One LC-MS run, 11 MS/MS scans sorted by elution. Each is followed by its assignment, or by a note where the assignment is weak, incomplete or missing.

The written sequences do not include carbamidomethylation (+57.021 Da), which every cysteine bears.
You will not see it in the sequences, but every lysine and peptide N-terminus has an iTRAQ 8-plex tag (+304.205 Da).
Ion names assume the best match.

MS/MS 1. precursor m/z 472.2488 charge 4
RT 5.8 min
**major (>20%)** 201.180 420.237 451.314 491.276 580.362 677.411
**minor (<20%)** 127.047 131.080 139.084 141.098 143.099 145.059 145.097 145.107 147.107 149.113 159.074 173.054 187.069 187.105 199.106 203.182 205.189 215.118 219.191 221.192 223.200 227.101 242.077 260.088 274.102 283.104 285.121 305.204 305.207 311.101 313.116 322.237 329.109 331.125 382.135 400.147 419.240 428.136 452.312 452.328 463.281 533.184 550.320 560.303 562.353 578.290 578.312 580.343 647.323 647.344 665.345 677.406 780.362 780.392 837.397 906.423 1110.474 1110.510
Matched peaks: {"451.314": "y1 +K", "580.362": "y2 +E", "677.411": "y3 +P", "420.237": "b1 +D", "491.276": "b2 +A", "578.312": "b3 +S", "665.345": "b4 +S", "780.362": "b5 +N(deam)", "837.397": "b6 +G", "1110.474": "b9 +SAD", "562.353": "y2-H2O", "560.303": "b3-H2O", "647.323": "b4-H2O", "906.423": "b7-H2O", "463.281": "a2", "550.320": "a3", "131.080": "int(AS-CO)", "145.059": "int(GS)", "159.074": "int(AS)", "173.054": "int(N(deam)G)", "187.069": "int(AD)", "199.106": "int(PE-CO)", "227.101": "int(PE)", "242.077": "int(SN(deam)G-H2O)", "260.088": "int(SN(deam)G)", "274.102": "int(SAD)", "331.125": "int(N(deam)GSA)"}
Ranked matches:
#1 DASSN(deam)GSADVPEK, very likely
Mods: deamidation on N5
Residues the ladder does not order: S7-D9

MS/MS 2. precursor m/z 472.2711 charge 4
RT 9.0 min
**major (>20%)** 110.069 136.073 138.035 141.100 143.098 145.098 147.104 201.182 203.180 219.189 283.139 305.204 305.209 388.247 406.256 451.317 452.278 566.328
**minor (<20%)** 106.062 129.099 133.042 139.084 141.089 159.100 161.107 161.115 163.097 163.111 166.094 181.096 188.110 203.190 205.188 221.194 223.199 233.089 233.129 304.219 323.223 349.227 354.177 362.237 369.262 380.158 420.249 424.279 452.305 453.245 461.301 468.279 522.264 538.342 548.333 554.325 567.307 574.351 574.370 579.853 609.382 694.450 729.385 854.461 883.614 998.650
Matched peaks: {"451.317": "y1 +K", "538.342": "y2 +S", "609.382": "y3 +A", "406.256": "b1 +T", "574.351": "b3 +PA", "136.073": "immonium Y", "305.209": "tag ion"}
Ranked matches:
#1 TPAPGQAVYSASK at M+1, toss-up

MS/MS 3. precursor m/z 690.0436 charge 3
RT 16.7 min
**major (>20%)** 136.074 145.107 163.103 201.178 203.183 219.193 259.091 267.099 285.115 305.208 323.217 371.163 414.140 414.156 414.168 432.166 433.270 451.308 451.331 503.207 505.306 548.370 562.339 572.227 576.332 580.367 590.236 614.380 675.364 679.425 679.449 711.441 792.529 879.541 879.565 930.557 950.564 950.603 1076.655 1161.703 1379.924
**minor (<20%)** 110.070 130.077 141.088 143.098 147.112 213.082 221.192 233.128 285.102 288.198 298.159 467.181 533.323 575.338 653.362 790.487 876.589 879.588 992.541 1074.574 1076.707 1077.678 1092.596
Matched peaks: {"614.380": "y2 +YK", "711.441": "y3 +P", "433.270": "b1 +Q", "575.338": "b3 +AA", "1092.596": "b8", "1074.574": "b8-H2O", "136.074": "immonium Y"}
Ranked matches:
#1 QAATISDTYTPYK at M+1, toss-up

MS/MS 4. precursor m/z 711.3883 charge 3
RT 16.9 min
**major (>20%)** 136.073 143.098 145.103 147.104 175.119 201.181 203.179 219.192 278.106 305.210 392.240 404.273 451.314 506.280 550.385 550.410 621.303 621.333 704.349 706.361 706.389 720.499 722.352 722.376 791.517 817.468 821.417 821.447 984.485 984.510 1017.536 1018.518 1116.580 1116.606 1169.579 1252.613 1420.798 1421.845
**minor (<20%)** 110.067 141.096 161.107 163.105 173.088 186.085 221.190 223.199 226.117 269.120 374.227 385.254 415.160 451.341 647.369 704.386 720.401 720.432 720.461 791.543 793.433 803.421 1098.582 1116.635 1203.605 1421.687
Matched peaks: {"451.314": "y1 +K", "550.385": "y2 +V", "720.499": "y4 +GI", "791.517": "y5 +A", "392.240": "b1 +S", "506.280": "b2 +N", "621.303": "b3 +N(deam)", "722.352": "b4 +T", "821.417": "b5 +V", "984.485": "b6 +Y", "1169.579": "b8 +NA", "647.369": "y10-H2O^2", "704.349": "b4-H2O", "803.421": "b5-H2O", "1252.613": "b9-H2O", "136.073": "immonium Y", "305.210": "tag ion"}
Ranked matches:
#1 SNN(deam)TVYNATAAGIVK, very likely
Mods: deamidation on N3
Residues the ladder does not order: N7-A8, T9-A10, G12-I13

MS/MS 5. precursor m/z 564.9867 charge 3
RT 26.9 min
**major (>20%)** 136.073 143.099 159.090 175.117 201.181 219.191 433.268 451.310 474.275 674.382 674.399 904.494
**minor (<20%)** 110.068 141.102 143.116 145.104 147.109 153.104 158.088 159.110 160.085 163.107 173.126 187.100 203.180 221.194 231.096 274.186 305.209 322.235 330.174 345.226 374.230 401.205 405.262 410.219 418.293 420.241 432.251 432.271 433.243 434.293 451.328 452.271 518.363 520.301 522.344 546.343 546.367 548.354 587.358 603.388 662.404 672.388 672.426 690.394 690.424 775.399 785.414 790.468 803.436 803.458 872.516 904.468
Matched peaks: {"175.117": "y1 +R", "274.186": "y2 +V", "345.226": "y3 +A", "474.275": "y4 +E", "587.358": "y5 +I", "674.382": "y6 +S", "803.436": "y7 +E", "904.468": "y8 +T", "433.268": "b1 +Q", "603.388": "b3 +IG", "785.414": "y7-H2O", "672.388": "b4-H2O", "872.516": "b6-H2O", "518.363": "a2", "401.205": "int(SIEA)"}
Ranked matches:
#1 QIGSVTESIEAVR, near certain
Mods: only the fixed ones
Residues the ladder does not order: I2-G3, S4-V5

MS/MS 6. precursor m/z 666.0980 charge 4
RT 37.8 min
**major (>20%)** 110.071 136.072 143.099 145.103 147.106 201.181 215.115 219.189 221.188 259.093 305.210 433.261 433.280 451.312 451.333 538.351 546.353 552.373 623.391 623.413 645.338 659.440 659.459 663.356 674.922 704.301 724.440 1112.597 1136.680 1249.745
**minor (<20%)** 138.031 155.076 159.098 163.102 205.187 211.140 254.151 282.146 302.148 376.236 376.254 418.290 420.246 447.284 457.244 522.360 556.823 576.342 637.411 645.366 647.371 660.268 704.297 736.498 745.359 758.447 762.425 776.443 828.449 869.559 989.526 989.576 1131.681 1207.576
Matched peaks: {"451.312": "y1 +K", "538.351": "y2 +S", "637.411": "y3 +V", "724.440": "y4 +S", "556.823": "y8^2", "376.254": "b1 +A", "447.284": "b2 +A", "663.356": "b4 +ES", "776.443": "b5 +I", "1207.576": "b10", "645.338": "b4-H2O", "758.447": "b5-H2O", "302.148": "int(PGF)", "305.210": "tag ion"}
Ranked matches:
#1 AAESISDGDGIDIPGFSSVSK at M+1, near certain
Mods: only the fixed ones
Residues the ladder does not order: E3-S4, S6-G10, I11-I13, P14-S17

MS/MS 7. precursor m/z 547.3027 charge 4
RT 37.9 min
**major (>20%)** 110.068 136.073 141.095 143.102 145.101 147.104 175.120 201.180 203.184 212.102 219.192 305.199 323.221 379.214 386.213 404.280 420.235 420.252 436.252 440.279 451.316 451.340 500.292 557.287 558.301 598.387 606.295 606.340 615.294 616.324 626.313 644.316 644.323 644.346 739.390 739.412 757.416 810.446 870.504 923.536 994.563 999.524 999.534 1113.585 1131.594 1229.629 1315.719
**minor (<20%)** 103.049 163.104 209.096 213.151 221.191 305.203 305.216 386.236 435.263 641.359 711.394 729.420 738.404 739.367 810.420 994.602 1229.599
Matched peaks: {"451.316": "y1 +K", "598.387": "y2 +F", "1315.719": "y8", "420.235": "b1 +D", "644.323": "b3 +HS", "757.416": "b4 +L", "379.214": "b4^2", "870.504": "b5 +I", "999.534": "b6 +E", "1113.585": "b7 +N", "557.287": "b7^2", "626.313": "b3-H2O", "739.412": "b4-H2O", "606.295": "b8-NH3^2", "616.324": "a3", "729.420": "a4"}
Ranked matches:
#1 DHSLIENDFLVFK at M+1, likely
#2 DHSLIEN(deam)DFLVFK, long shot

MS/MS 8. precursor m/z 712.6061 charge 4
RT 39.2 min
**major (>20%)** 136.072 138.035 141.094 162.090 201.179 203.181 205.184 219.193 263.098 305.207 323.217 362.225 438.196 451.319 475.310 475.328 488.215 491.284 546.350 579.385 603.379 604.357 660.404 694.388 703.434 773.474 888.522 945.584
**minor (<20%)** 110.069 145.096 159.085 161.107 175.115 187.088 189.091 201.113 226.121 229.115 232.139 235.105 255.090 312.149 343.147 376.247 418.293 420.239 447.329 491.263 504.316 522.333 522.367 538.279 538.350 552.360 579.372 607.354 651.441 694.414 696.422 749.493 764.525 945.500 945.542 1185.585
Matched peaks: {"451.319": "y1 +K", "579.372": "y3 +GA", "694.414": "y4 +D", "1185.585": "y9", "475.310": "b2 +GL", "546.350": "b3 +A", "603.379": "b4 +G", "660.404": "b5 +G", "773.474": "b6 +L", "888.522": "b7 +N(deam)", "945.542": "b8 +G", "447.329": "a2"}
Ranked matches:
#1 GLAGGLN(deam)GLNSSAMIDGGDFDGAK at M+1, toss-up
#2 GLAGGLN(deam)GLN(deam)SSAMIDGGDFDGAK, toss-up

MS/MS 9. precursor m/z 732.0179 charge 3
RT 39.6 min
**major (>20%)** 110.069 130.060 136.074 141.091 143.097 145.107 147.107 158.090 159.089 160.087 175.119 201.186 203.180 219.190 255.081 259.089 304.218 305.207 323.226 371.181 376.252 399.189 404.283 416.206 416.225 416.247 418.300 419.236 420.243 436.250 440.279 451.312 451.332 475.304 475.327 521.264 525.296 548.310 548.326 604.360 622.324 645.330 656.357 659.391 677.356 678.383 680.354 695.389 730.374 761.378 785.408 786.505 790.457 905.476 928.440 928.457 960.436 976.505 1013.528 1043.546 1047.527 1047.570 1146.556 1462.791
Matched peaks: {"175.119": "y1 +R", "160.087": "y3^2 +SG", "416.225": "y4 +P", "960.436": "y9", "376.252": "b1 +A", "475.327": "b2 +V", "604.360": "b3 +E", "905.476": "b5 +WD", "976.505": "b6 +A", "1047.527": "b7 +A", "158.090": "y1-NH3", "371.181": "y7-H2O^2", "159.089": "immonium W"}
Ranked matches:
#1 AVEWDAAWSNN(deam)LDPSGR at M+1, toss-up
#2 AVEWDAAWSN(deam)NLDPSGR at M+1, long shot

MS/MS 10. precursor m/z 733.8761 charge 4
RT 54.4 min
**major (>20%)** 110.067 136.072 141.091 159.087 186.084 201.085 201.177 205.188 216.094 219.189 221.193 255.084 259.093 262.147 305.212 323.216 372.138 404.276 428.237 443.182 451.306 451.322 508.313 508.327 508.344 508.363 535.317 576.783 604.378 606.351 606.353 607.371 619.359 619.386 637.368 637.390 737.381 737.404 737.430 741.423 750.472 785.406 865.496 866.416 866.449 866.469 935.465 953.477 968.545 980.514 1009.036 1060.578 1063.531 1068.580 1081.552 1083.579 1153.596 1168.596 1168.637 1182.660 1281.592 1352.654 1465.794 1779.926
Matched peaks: {"451.322": "y1 +K", "508.344": "y2 +G", "637.390": "y3 +E", "750.472": "y4 +L", "865.496": "y5 +D", "980.514": "y6 +D", "1168.596": "y8 +TS", "1779.926": "y14", "404.276": "b1 +V", "535.317": "b2 +M", "606.353": "b3 +A", "737.404": "b4 +M", "866.449": "b5 +E", "953.477": "b6 +S", "1081.552": "b7 +Q", "1281.592": "b9 +AE", "1352.654": "b10 +A", "619.359": "y3-H2O", "935.465": "b6-H2O", "1063.531": "b7-H2O", "305.212": "tag ion"}
Ranked matches:
#1 VMAMESQAEALGQLTSDDLEGK at M+1, very likely
Mods: only the fixed ones
Residues the ladder does not order: L11-L14, T15-S16

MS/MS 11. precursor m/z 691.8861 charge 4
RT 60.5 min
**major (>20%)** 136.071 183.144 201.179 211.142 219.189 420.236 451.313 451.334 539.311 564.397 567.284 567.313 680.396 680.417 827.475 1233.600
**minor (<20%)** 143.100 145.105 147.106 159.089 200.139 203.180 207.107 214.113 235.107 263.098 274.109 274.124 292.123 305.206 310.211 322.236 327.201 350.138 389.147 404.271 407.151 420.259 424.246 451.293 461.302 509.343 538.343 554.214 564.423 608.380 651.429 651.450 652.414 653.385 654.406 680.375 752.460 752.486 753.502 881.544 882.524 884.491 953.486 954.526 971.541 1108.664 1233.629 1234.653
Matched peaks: {"451.313": "y1 +K", "564.397": "y2 +L", "651.429": "y3 +S", "752.486": "y4 +T", "1108.664": "y7 +NLE", "420.236": "b1 +D", "567.313": "b2 +F", "680.396": "b3 +L", "827.475": "b4 +F", "884.491": "b5 +G", "1233.600": "b8 +SFD", "953.486": "b6-H2O", "539.311": "a2", "350.138": "int(SFD)"}
Ranked matches:
#1 DFLFGSFDIPLVNLETSLK at M+1, very likely
#2 DFLFGSFDIPLVN(deam)LETSLK, long shot
Mods: only the fixed ones
Residues the ladder does not order: S6-D8, I9-V12, N13-E15

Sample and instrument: Origin (species): Arachis hypogaea. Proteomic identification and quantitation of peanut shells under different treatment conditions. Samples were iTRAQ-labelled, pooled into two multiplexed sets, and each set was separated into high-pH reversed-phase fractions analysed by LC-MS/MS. Conditions of this sample: run type: fraction series; material: shell; extract: high-pH reversed-phase peptide fraction; itraq channels: mixed treatment conditions. Enzymatic digestion was performed using trypsin. Source instrument: TripleTOF 5600.